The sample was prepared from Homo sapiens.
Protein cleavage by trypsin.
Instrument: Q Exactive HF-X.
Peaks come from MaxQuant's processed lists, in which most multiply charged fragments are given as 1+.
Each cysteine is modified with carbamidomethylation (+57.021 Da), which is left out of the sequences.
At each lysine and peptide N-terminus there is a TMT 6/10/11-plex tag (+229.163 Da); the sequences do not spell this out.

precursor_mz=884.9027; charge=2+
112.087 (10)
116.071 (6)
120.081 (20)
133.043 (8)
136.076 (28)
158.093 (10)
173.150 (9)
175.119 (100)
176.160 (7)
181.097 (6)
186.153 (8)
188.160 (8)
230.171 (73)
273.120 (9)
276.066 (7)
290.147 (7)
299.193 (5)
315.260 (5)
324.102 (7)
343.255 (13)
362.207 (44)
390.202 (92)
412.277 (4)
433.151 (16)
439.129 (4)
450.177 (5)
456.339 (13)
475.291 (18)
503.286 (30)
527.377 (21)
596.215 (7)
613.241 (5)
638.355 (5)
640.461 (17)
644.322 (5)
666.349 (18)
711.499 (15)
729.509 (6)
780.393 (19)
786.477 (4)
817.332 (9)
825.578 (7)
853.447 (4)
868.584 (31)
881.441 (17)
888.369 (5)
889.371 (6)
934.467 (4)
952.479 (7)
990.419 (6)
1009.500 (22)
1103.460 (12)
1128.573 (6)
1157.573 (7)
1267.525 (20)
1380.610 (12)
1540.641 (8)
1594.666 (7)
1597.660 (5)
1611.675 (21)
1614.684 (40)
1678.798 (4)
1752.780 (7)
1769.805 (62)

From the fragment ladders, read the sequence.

The precursor at m/z 884.9027, charge 2+, has a neutral mass of 1767.791 Da.

y ions, from the C-terminus, starting at water plus a proton (19.018):
y1 175.119: +156.101 = R
y2 290.147: +115.028 = D
y3 450.177: +160.030 = C(+57.02)
y4 613.241: +163.064 = Y
y6 817.332: +204.091 = a gap, perhaps F + G
y7 888.369: +71.037 = A
y9 1103.460: +215.091 = a gap, perhaps N + T, or Q + S
From the end of the y ladder to the whole peptide (MH+): 665.34 = an open gap

The b-ion series, read from the N-terminus, with a start of 1.007 (one proton):
b1 390.202: +389.195 = C(+57.02) with the terminal +229.16
b2 503.286: +113.084 = L/I
b3 666.349: +163.063 = Y
b4 780.393: +114.044 = N
b5 881.441: +101.048 = T
b6 952.479: +71.038 = A
b7 1009.500: +57.021 = G

The complement of y 613.241 lies 147.06 from b 1009.500: F

The peptide comes out as CIYNTAGFYCDR, calculated mass 1767.791 Da. These steps cannot tell L from I.

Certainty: 99%
Explained peaks: 112.087 immonium R-NH3; 120.081 immonium F; 133.043 immonium C(cam); 136.076 immonium Y; 158.093 y1-NH3; 175.119 y1; 230.171 cleaved tag; 273.120 y2-NH3; 276.066 internal CD; 290.147 y2; 324.102 internal YC; 362.207 a1; 390.202 b1; 433.151 y3-NH3; 439.129 internal YCD; 450.177 y3; 475.291 a2; 503.286 b2; 596.215 y4-NH3; 613.241 y4; 638.355 a3; 666.349 b3; 780.393 b4; 817.332 y6; 853.447 a5; 881.441 b5; 888.369 y7; 934.467 b6-H2O; 952.479 b6; 1009.500 b7; 1103.460 y9